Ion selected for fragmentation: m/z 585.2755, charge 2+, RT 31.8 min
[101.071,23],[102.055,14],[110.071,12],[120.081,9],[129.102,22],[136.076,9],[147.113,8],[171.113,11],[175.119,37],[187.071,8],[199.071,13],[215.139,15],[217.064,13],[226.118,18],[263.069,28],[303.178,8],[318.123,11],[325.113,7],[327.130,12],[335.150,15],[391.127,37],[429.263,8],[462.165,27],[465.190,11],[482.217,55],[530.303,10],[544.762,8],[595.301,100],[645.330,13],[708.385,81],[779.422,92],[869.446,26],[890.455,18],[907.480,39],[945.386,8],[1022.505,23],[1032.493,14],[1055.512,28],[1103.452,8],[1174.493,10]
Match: M[Oxidation]DQAIIFC[Carbamidomethyl]R (99%)
Chemical formula: C49H80N14O15S2 | Calculated monoisotopic mass: 1168.5369 Da | Precursor error: -0.4 ppm | Explained intensity: 69% | Cleavages seen: 8 of 8 | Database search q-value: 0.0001 | From protein: ATP-dependent RNA helicase DDX1 (DDX1, Q92499) | Residues: 506-514 | Organism: Homo sapiens | Observed mass: 1168.536 Da | Order not fixed by the main ion series: none
Fragment annotation: 175.119 is y1, 335.150 is y2, 482.217 is y3, 595.301 is y4, 708.385 is y5, 779.422 is y6, 907.480 is y7, 1022.505 is y8, 263.069 is b2, 391.127 is b3, 462.165 is b4, 318.123 is y2-NH3, 465.190 is y3-NH3, 890.455 is y7-NH3, 199.071 is b2-CH4SO, 327.130 is b3-CH4SO, 101.071 is immonium Q, 120.081 is immonium F

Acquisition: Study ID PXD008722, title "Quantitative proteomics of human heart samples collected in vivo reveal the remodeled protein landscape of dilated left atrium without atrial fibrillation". The sample analysed here came from Homo sapiens. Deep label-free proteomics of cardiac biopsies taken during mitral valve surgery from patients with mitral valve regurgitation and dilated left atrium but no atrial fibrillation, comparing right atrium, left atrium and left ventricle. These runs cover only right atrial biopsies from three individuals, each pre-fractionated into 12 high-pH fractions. Recorded for this sample: material: right atrium biopsy; clinical group: mitral valve regurgitation; fraction: 8. Cleavage enzyme: trypsin. Mass spectrometer Q Exactive, fragmentation HCD.